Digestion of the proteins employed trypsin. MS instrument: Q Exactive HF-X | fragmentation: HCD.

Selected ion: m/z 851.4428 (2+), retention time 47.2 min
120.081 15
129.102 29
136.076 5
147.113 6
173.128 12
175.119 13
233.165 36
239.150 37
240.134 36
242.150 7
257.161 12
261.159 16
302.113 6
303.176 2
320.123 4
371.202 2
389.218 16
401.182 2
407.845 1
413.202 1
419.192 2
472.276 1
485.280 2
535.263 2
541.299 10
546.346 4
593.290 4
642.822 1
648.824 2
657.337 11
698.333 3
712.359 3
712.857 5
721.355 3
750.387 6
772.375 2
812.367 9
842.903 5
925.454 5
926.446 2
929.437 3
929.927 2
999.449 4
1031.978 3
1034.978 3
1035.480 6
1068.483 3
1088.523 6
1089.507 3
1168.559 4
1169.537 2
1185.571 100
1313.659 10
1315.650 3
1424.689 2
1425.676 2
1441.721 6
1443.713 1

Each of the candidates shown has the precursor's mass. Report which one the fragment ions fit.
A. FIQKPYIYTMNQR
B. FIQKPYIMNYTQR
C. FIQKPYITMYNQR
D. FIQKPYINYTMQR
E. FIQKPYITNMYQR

D, which is FIQKPYINYTMQR. b and y ions matched to peaks: 13 for A, 13 for B, 13 for C, 15 for D and 13 for E.

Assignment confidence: near certain, 99%
Fragment ions: 175.12: y1, 303.18: y2, 535.26: y4, 698.33: y5, 812.37: y6, 925.45: y7, 1088.52: y8, 1185.57: y9, 593.29: y9^2+, 1313.66: y10, 657.34: y10^2+, 1441.72: y11, 721.36: y11^2+, 261.16: b2, 389.22: b3, 1168.56: y9-NH3, 648.82: y10-NH3^2+, 1424.69: y11-NH3, 712.36: y11-H2O^2+, 712.86: y11-NH3^2+, 371.20: b3-H2O, 233.17: a2, 242.15: internal-IQ, 257.16: internal-QK, 120.08: F immonium, 136.08: Y immonium